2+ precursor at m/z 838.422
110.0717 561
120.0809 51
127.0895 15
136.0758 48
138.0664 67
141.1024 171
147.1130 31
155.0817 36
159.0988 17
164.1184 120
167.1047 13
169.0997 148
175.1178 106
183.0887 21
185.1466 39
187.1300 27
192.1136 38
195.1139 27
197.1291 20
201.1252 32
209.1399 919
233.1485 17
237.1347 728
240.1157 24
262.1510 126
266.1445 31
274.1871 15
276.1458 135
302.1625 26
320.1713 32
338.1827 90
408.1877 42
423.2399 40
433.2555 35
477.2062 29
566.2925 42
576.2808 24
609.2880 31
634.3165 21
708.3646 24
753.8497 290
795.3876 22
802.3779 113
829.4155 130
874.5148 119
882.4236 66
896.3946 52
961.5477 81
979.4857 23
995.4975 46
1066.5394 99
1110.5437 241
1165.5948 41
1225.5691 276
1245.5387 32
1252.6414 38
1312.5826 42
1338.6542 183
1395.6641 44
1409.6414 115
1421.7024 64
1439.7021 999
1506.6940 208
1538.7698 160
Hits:
1. HVTIDC[Methylthio]SPYLQVVR - 99%
Intensity explained: 65%; Bond coverage: 9 of 13; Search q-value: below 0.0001; Precursor neutral mass: 1674.829 Da; Order taken from the database: P8-V12
Marked peaks: immonium H 110.0717; immonium Y 136.0758; y1 175.1178; internal-VT 201.1252; a2 209.1399; b2 237.1347; y2 274.1871; b3-H2O 320.1713; b3 338.1827; b4-H2O 433.2555; b5 566.2925; precursor-H2O^2 829.4155; y7 874.5148; y8 961.5477; y9 1110.5437; y10 1225.5691; y11 1338.6542; y12-H2O 1421.7024; y12 1439.7021; y13 1538.7698
Probable co-eluting peptide: QAGPASVALSSVADFEK, charge 2, m/z 838.93; its peaks: y1 147.1130; y5 609.2880; y7 795.3876; y8 882.4236; y9 995.4975; y10 1066.5394; y12 1252.6414

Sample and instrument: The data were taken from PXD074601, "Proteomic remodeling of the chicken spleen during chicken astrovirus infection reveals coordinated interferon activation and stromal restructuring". Biological source: Gallus gallus. Recorded for this sample: strain: specific-pathogen-free White Leghorn; material: spleen; time: 4 days post-infection. Cleaved with trypsin. Instrument of acquisition: Q Exactive.